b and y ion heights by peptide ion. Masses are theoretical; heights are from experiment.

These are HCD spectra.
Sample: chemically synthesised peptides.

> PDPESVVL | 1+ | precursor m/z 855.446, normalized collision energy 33
<pre>
(213.09, 79) <b2>
(231.17, 9) <y2>
(310.14, 9) <b3>
(439.18, 100) <b4>
(526.21, 76) <b5>
(625.28, 73) <b6>
(643.37, 40) <y6>
(724.35, 39) <b7>
</pre>

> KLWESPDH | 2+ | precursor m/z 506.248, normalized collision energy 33
<pre>
(156.08, 86) <y1>
(242.19, 15) <b2>
(271.10, 17) <y2>
(368.16, 80) <y3>
(428.27, 8) <b3>
(455.19, 71) <y4>
(557.31, 5) <b4>
(584.23, 32) <y5>
(644.34, 8) <b5>
(770.31, 100) <y6>
(856.42, 23) <b7>
(883.39, 45) <y7>
</pre>

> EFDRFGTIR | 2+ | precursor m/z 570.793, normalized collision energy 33
<pre>
(175.12, 58) <y1>
(288.20, 5) <y2>
(446.27, 5) <y4>
(506.27, 3) <y8^2>
(548.25, 86) <b4>
(593.34, 100) <y5>
(695.31, 7) <b5>
(752.34, 13) <b6>
(853.38, 30) <b7>
(966.47, 17) <b8>
</pre>